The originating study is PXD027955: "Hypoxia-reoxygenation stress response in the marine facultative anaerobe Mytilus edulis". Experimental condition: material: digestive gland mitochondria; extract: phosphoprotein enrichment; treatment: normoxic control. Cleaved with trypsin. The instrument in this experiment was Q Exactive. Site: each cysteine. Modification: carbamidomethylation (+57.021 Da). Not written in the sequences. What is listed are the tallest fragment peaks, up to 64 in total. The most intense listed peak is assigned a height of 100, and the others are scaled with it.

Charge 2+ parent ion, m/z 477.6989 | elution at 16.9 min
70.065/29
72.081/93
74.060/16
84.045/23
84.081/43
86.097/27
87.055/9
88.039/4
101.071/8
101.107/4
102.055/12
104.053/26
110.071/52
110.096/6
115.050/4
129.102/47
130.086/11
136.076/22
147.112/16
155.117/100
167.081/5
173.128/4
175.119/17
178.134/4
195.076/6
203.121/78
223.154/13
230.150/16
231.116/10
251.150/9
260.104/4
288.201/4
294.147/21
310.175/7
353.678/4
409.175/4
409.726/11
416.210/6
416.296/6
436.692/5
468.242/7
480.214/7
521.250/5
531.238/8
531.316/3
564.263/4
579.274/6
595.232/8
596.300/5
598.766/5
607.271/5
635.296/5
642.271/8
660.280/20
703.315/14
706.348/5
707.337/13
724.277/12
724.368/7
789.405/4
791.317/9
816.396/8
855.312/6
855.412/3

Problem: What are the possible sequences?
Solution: VMEDADM[+15.9949]K (prob. 99%)

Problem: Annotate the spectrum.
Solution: 147.112 [y1] | 294.147 [y2] | 409.175 [y3] | 480.214 [y4] | 595.232 [y5] | 724.277 [y6] | 855.312 [y7] | 231.116 [b2] | 129.102 [y1-H2O] | 130.086 [y1-NH3] | 230.150 [y2-CH4SO] | 416.210 [y4-CH4SO] | 531.238 [y5-CH4SO] | 660.280 [y6-CH4SO] | 791.317 [y7-CH4SO] | 203.121 [a2] | 72.081 [imm. V] | 84.045 [imm. E-H2O] | 84.081 [imm. K-NH3] | 88.039 [imm. D] | 101.107 [imm. K] | 102.055 [imm. E] | 104.053 [imm. M]

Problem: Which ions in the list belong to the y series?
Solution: y1, y2, y3, y4, y5, y6 and y7.

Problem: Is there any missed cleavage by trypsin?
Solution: None were missed.

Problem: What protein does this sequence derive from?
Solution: HSPA5 (MEDL_40066, A0A8S3T5E1), residues 362 to 369; it is shared, with other genes numbering 1.

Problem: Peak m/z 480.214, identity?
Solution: m/z 480.214 corresponds to y4, i.e. the last 4 residues (ADMK), charge 1+.